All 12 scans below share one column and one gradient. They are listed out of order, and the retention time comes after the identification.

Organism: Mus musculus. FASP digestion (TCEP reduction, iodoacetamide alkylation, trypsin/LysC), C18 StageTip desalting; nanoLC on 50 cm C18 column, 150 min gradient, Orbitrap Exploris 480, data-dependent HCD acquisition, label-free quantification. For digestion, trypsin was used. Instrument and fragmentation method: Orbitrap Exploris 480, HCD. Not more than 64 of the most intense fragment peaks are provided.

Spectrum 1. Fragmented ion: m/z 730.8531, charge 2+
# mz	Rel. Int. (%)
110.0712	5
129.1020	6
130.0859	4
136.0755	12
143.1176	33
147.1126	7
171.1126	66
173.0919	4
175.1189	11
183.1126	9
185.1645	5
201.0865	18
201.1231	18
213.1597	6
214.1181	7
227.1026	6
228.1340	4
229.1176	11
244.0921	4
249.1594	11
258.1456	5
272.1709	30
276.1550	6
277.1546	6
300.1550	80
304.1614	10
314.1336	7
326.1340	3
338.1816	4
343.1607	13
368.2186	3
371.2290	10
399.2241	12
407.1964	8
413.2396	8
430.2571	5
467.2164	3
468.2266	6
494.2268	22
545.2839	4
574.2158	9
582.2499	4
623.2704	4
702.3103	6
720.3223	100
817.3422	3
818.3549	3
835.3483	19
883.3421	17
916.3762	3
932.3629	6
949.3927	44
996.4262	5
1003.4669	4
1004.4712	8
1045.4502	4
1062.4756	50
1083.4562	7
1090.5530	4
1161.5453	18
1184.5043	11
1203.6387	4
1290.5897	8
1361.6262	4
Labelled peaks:
ion	m/z
y_1-H2O+	129.1020
y_1-NH3+	130.0859
a_2+	143.1176
y_1+	147.1126
b_2+	171.1126
AE-CO internal	173.0919
VL-CO internal	185.1645
AE internal	201.0865
EV-CO internal	201.1231
VL internal	213.1597
PE internal	227.1026
LN internal	228.1340
EV internal	229.1176
y_2-H2O+	258.1456
y_2+	276.1550
b_3+	300.1550
PES internal	314.1336
LND internal	343.1607
a_4+	371.2290
b_4+	399.2241
y_3+	407.1964
AEVL internal	413.2396
y_4+	494.2268
PESME internal	574.2158
y_5+	623.2704
y_6-H2O+	702.3103
y_6+	720.3223
y_7-H2O+	817.3422
y_7+	835.3483
y_8-NH3+	932.3629
y_8+	949.3927
y_9-NH3+	1045.4502
y_9+	1062.4756
y_10+	1161.5453
y_11+	1290.5897
y_12+	1361.6262
Rank 1: VAEVLNDPESMEK
Certainty: confident
Apparently also in the isolation window: IYTSIGEDYDER (2+), giving y_1+ 175.1189, b_2+ 277.1546, y_2+ 304.1614, y_4+ 582.2499, y_7+ 883.3421, y_8+ 996.4262, y_9+ 1083.4562, y_10+ 1184.5043
Retention time: 75.6 min

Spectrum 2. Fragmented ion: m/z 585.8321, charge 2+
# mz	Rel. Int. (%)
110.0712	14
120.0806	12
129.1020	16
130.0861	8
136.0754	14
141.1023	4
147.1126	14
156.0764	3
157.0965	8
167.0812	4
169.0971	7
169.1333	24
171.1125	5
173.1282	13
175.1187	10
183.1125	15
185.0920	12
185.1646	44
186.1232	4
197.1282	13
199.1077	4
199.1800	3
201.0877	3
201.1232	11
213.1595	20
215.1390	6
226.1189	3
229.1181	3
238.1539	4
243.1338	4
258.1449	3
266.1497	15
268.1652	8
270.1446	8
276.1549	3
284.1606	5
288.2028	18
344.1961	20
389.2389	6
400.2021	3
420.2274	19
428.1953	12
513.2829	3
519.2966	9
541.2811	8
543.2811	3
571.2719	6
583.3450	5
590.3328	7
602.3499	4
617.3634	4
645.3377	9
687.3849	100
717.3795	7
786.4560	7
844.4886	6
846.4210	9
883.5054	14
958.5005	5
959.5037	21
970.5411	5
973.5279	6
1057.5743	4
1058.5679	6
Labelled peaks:
ion	m/z
y_1-H2O+	129.1020
y_1-NH3+	130.0861
y_1+	147.1126
a_2+	173.1282
b_2-H2O+	183.1125
b_2+	201.1232
SPV-H2O internal	266.1497
VPA internal	268.1652
b_3-H2O+	270.1446
SPV internal	284.1606
y_6++	344.1961
y_3+	420.2274
PAVC[Carbamidomethyl] internal	428.1953
y_4+	519.2966
PAVC[Carbamidomethyl]L internal	541.2811
y_5+	590.3328
y_6+	687.3849
y_7+	786.4560
y_8+	883.5054
y_9+	970.5411
y_10+	1057.5743
Rank 1: LSSPVPAVC[Carbamidomethyl]LK
Certainty: confident
Apparently also in the isolation window: LVLEDNVLEK (2+), giving b_2+ 213.1595, y_2+ 276.1549, y_3+ 389.2389, y_5+ 602.3499, y_6+ 717.3795, y_7+ 846.4210, y_8+ 959.5037, y_9+ 1058.5679
Retention time: 89.4 min

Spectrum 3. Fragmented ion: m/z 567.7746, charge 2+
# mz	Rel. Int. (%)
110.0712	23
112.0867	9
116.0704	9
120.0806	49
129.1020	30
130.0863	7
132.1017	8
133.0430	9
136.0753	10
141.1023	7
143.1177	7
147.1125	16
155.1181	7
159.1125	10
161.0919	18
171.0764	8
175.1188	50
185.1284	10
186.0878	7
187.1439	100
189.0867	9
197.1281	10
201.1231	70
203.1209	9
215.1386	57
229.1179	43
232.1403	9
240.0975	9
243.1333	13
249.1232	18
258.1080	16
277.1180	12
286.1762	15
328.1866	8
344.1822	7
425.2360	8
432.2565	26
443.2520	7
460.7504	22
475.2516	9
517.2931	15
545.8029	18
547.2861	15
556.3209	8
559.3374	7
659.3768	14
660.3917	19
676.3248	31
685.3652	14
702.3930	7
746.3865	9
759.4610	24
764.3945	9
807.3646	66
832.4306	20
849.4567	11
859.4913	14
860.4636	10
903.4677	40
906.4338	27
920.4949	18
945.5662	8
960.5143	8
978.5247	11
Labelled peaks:
ion	m/z
imm(R-NH3)	112.0867
y_1+	175.1188
a_2+	201.1231
b_2+	229.1179
b_3+	328.1866
y_4+	432.2565
y_5+	547.2861
y_6+	676.3248
y_7+	807.3646
y_8+	906.4338
Rank 1: DLVMEDTGVR
Certainty: confident
Apparently also in the isolation window: TLAFEELRR (2+), giving b_2+ 215.1386, b_3+ 286.1762, y_5+ 702.3930, y_6+ 849.4567, y_7+ 920.4949, b_8+ 960.5143
Retention time: 76.7 min

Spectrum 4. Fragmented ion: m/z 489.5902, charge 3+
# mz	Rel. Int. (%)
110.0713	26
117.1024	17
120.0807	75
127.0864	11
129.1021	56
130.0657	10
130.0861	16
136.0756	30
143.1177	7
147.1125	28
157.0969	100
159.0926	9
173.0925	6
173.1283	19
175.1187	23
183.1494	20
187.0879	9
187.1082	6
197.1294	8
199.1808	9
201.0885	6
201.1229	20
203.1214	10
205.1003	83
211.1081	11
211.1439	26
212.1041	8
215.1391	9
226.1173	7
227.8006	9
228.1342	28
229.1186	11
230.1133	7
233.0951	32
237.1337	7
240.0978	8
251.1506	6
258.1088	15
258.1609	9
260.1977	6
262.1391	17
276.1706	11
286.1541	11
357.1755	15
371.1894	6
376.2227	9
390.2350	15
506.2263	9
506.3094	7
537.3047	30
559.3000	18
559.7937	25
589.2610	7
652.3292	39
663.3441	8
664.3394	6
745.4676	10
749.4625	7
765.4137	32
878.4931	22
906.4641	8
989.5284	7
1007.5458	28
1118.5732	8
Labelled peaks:
ion	m/z
imm(F)	120.0807
y_1-H2O+	129.1021
y_1-NH3+	130.0861
y_1+	147.1125
y_3-NH3++	187.1082
LD-CO internal	201.1229
a_2+	205.1003
VQ internal	228.1342
LD internal	229.1186
QE-CO internal	230.1133
b_2+	233.0951
QE-H2O internal	240.0978
QE internal	258.1088
y_2+	262.1391
FK internal	276.1706
VQE internal	357.1755
QEL internal	371.1894
y_3+	390.2350
DFKD internal	506.2263
y_4+	537.3047
y_9-H2O++	559.3000
y_9-NH3++	559.7937
b_5+	589.2610
y_5+	652.3292
y_6+	765.4137
y_7+	878.4931
y_8-H2O+	989.5284
y_8+	1007.5458
y_9-NH3+	1118.5732
Rank 1: TMVQELLDFKDK
Certainty: confident
Retention time: 109.4 min

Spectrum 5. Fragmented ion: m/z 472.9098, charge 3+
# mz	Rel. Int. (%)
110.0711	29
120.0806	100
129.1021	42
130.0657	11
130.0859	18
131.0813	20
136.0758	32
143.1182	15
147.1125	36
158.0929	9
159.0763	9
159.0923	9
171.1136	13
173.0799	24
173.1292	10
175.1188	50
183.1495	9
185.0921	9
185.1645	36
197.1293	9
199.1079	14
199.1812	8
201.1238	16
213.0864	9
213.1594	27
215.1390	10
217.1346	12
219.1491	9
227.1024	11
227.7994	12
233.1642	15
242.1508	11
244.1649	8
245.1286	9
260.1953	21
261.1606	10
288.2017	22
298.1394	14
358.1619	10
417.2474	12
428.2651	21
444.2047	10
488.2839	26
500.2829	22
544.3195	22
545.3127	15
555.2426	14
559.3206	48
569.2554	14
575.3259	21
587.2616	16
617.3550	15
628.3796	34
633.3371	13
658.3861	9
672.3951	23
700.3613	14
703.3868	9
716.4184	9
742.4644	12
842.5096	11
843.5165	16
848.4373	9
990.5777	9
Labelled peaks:
ion	m/z
a_2+	131.0813
y_1-NH3+	158.0929
b_2+	159.0763
y_1+	175.1188
y_2+	288.2017
y_3+	417.2474
y_4+	488.2839
y_5+	559.3206
y_6+	672.3951
Rank 1: SAPEAASMLAAELR
Certainty: confident
Retention time: 105.7 min

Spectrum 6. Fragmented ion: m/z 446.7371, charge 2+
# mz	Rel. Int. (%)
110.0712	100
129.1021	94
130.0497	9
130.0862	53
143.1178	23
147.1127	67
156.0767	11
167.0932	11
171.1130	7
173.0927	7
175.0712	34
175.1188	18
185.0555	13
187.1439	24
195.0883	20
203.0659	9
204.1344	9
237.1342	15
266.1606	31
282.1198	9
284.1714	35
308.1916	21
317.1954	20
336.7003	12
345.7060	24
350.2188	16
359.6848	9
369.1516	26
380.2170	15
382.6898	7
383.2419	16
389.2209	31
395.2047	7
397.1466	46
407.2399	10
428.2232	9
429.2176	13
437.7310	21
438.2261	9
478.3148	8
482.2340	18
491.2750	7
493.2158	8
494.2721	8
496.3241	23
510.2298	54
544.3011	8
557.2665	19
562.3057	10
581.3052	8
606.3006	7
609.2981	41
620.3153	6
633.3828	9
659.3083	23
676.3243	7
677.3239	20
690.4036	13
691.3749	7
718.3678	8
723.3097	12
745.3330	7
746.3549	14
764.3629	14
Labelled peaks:
ion	m/z
imm(H)	110.0712
y_1-H2O+	129.1021
y_1-NH3+	130.0862
y_1+	147.1127
GH-CO internal	167.0932
a_2+	175.0712
b_2-H2O+	185.0555
GH internal	195.0883
b_2+	203.0659
VH internal	237.1342
y_2-H2O+	266.1606
SGH internal	282.1198
y_2+	284.1714
y_5++	317.1954
y_6++	345.7060
HLV internal	350.2188
a_4+	369.1516
y_7-H2O++	380.2170
y_3+	383.2419
y_7++	389.2209
SGHL internal	395.2047
b_4+	397.1466
GHLV internal	407.2399
p-H2O++	437.7310
p-NH3++	438.2261
y_4-H2O+	478.3148
a_5+	482.2340
y_4+	496.3241
b_5+	510.2298
a_6+	581.3052
b_6+	609.2981
y_5+	633.3828
y_6+	690.4036
b_7+	746.3549
Rank 1: DSGHLVHK
Certainty: confident
Retention time: 29.0 min

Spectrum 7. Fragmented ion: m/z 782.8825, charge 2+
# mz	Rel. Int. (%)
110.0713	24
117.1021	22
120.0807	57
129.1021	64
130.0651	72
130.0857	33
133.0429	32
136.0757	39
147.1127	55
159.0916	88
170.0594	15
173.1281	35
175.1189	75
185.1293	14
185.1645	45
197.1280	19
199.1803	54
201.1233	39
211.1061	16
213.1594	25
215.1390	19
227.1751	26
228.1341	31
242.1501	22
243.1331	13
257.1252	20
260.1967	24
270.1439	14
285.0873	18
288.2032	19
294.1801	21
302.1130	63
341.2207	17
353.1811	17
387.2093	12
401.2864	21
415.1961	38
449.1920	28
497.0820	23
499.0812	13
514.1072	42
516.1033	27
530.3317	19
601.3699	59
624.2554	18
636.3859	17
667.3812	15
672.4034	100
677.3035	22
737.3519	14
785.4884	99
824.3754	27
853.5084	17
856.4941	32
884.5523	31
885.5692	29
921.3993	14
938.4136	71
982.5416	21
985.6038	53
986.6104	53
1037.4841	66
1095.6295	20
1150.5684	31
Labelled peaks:
ion	m/z
imm(F)	120.0807
imm(C(cam))	133.0429
imm(W)	159.0916
y_1+	175.1189
b_2+	302.1130
b_3+	415.1961
y_3+	449.1920
y_5+	677.3035
y_6+	824.3754
y_7+	938.4136
y_8+	1037.4841
y_9+	1150.5684
Rank 1: WDLLVNFLDC[Carbamidomethyl]NR
Certainty: confident
Retention time: 129.6 min

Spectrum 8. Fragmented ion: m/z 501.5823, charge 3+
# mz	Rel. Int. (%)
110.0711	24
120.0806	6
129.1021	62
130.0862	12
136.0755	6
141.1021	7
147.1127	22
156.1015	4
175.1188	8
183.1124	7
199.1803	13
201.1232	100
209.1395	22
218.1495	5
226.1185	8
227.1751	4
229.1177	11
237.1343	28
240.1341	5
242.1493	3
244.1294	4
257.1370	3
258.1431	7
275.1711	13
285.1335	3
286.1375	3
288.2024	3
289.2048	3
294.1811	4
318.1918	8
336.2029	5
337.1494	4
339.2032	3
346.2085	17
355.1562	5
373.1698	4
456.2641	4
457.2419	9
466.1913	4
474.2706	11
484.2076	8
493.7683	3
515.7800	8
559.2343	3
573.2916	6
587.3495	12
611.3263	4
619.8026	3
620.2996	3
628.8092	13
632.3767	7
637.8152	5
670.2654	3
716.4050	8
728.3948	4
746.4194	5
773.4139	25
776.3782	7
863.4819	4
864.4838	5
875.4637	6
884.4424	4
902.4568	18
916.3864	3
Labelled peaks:
ion	m/z
y_1-H2O+	129.1021
y_1-NH3+	130.0862
y_1+	147.1127
a_2+	201.1232
y_2+	218.1495
b_2+	229.1177
IQ internal	242.1493
DK internal	244.1294
y_3-NH3+	258.1431
y_3+	275.1711
y_6++	294.1811
y_4+	346.2085
EDK internal	373.1698
y_5-NH3+	457.2419
y_5+	474.2706
y_10++	515.7800
y_11++	573.2916
y_6+	587.3495
y_12-H2O++	628.8092
y_12++	637.8152
y_8+	773.4139
y_9-H2O+	884.4424
y_9+	902.4568
b_8+	916.3864
Rank 1: DLEDKEGEIQAGAK
Certainty: confident
Retention time: 57.6 min

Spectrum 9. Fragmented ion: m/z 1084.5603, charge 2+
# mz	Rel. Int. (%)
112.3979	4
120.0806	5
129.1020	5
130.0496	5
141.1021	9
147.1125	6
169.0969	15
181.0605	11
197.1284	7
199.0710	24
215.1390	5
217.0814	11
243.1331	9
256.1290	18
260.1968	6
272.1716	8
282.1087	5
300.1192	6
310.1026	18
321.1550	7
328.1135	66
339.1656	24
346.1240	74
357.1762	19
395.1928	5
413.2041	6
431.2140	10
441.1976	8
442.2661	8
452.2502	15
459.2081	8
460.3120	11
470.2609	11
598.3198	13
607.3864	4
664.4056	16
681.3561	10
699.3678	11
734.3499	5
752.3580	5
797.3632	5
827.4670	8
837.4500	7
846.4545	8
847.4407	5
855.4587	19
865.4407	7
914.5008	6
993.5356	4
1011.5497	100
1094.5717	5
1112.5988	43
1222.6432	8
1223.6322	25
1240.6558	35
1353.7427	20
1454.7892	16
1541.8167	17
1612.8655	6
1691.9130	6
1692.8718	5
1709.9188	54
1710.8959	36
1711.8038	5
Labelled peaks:
ion	m/z
imm(F)	120.0806
y_1-H2O+	129.1020
PA-CO internal	141.1021
y_1+	147.1125
PA internal	169.0969
TI-H2O internal	197.1284
b_2-H2O+	199.0710
TI internal	215.1390
b_2+	217.0814
EI internal	243.1331
PAS internal	256.1290
y_2+	260.1968
b_3-H2O+	328.1135
b_3+	346.1240
PAST internal	357.1762
a_4+	431.2140
b_4-H2O+	441.1976
b_4+	459.2081
y_4+	460.3120
PASTI internal	470.2609
PASTIQ internal	598.3198
y_5+	607.3864
y_6+	664.4056
b_8-H2O+	797.3632
y_7+	827.4670
y_16-H2O++	846.4545
y_16++	855.4587
y_8+	914.5008
y_9-H2O+	993.5356
y_9+	1011.5497
y_10+	1112.5988
y_11-H2O+	1222.6432
y_11-NH3+	1223.6322
y_11+	1240.6558
y_12+	1353.7427
y_13+	1454.7892
y_14+	1541.8167
y_15+	1612.8655
y_16-H2O+	1691.9130
y_16-NH3+	1692.8718
y_16+	1709.9188
Rank 1: ESEIPASTIQTPSYGFSLLK
Certainty: confident
Retention time: 120.2 min

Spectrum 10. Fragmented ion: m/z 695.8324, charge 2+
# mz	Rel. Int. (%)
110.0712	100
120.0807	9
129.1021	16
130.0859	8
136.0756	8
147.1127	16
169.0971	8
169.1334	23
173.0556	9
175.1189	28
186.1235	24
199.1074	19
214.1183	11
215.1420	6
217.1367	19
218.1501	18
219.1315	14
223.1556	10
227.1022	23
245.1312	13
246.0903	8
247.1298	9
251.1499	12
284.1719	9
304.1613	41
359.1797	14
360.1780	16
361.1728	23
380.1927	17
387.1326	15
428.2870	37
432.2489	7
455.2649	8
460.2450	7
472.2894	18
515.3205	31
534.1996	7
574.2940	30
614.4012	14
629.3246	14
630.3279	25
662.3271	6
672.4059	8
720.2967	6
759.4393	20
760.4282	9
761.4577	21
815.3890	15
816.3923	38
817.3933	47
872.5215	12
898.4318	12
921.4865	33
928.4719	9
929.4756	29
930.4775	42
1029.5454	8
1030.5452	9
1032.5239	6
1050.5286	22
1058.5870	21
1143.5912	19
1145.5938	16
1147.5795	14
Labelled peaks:
ion	m/z
imm(F)	120.0807
y_1-H2O+	129.1021
y_1-NH3+	130.0859
y_1+	147.1127
b_2+	173.0556
y_2+	218.1501
PEC[Carbamidomethyl] internal	387.1326
y_4+	428.2870
y_5+	515.3205
PEC[Carbamidomethyl]F internal	534.1996
y_10++	574.2940
y_7+	761.4577
y_8+	921.4865
y_9-H2O+	1032.5239
y_9+	1050.5286
y_10+	1147.5795
Rank 1: GDAPEC[Carbamidomethyl]FVSPLAK
Certainty: fairly confident
Apparently also in the isolation window: LEHLSVSHNHLTTLHGELSSLPSLR (4+), giving y_1+ 175.1189, b_3+ 380.1927, y_4+ 472.2894, y_6+ 672.4059, y_7+ 759.4393, y_8+ 872.5215, y_10+ 1058.5870
Retention time: 92.0 min

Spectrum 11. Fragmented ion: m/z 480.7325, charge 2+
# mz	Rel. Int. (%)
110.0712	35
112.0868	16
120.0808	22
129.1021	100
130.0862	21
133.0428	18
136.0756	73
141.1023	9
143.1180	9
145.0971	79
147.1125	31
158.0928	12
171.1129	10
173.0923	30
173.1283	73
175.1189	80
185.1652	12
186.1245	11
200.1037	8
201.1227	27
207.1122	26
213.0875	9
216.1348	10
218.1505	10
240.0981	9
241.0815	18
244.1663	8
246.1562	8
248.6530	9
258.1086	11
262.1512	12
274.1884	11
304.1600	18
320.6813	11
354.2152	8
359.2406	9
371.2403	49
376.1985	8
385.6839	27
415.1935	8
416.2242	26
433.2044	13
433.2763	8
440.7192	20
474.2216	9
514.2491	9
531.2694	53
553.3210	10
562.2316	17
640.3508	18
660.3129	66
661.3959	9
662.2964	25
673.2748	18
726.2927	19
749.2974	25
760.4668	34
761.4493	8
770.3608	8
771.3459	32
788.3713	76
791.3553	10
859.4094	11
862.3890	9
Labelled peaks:
ion	m/z
imm(R-NH3)	112.0868
imm(C(cam))	133.0428
a_2+	145.0971
y_1-NH3+	158.0928
b_2+	173.0923
y_1+	175.1189
y_2+	274.1884
y_3-NH3+	354.2152
y_3+	371.2403
y_6-H2O++	385.6839
y_4-NH3+	514.2491
y_4+	531.2694
y_5+	660.3129
y_6-H2O+	770.3608
y_6-NH3+	771.3459
y_6+	788.3713
y_7+	859.4094
Rank 1: TAQEC[Carbamidomethyl]PVR
Certainty: confident
Retention time: 35.5 min

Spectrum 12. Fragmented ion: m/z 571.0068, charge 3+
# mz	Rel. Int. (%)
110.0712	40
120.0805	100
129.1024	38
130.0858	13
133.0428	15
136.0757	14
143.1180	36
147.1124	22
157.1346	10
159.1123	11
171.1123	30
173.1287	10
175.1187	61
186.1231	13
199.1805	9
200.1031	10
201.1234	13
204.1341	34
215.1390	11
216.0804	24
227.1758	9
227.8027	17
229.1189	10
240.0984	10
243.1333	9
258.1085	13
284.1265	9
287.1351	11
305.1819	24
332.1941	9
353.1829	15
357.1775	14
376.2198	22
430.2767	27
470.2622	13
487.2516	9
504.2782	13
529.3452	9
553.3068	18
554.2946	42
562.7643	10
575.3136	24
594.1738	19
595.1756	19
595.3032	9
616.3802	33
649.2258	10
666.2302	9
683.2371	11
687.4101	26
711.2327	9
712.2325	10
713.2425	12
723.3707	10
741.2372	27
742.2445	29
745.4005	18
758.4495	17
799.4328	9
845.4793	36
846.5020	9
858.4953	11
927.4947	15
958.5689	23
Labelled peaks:
ion	m/z
a_2+	143.1180
b_2+	171.1123
y_1+	175.1187
LAGD internal	357.1775
y_4+	430.2767
y_5+	529.3452
y_6+	616.3802
y_7+	687.4101
y_8+	758.4495
y_9+	845.4793
y_10+	958.5689
Rank 1: AVLAGDLILSAASVALAR
Certainty: confident
Retention time: 133.2 min